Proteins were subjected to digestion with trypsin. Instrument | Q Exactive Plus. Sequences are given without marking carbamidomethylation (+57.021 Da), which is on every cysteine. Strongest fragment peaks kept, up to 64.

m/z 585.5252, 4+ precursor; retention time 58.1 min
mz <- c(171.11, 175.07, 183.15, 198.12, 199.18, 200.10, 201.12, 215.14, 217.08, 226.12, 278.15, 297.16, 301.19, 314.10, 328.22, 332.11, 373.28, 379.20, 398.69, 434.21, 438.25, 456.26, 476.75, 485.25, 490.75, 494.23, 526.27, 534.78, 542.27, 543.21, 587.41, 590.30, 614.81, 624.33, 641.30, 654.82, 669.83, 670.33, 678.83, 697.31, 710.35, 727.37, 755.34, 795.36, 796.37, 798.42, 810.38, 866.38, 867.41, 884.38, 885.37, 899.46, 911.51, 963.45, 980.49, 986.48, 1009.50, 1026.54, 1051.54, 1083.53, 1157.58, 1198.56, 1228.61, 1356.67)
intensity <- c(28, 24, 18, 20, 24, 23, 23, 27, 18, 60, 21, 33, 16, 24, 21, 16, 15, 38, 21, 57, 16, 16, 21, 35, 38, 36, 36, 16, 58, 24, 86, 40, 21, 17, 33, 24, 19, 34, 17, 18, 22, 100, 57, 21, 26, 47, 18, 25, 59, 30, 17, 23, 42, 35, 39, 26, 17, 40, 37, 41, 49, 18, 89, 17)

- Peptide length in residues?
  It contains 20 residues.

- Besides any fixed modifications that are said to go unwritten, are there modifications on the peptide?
  The answer is no.

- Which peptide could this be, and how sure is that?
  AVTSHYHAIAQEFENFDTMK
Reliability: secure
Next best: none

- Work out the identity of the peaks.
  * 171.11 = b2
* 278.15 = y2
* 379.20 = y3
* 398.69 = b7++
* 434.21 = b8++
* 490.75 = b9++
* 494.23 = y4
* 526.27 = b10++
* 590.30 = b11++
* 641.30 = y5
* 654.82 = b12++
* 755.34 = y6
* 796.37 = b7
* 866.38 = y7-H2O
* 867.41 = b8
* 884.38 = y7
* 980.49 = b9
* 1051.54 = b10

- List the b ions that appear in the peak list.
  b2, b7, b8, b9, b10, b11 and b12.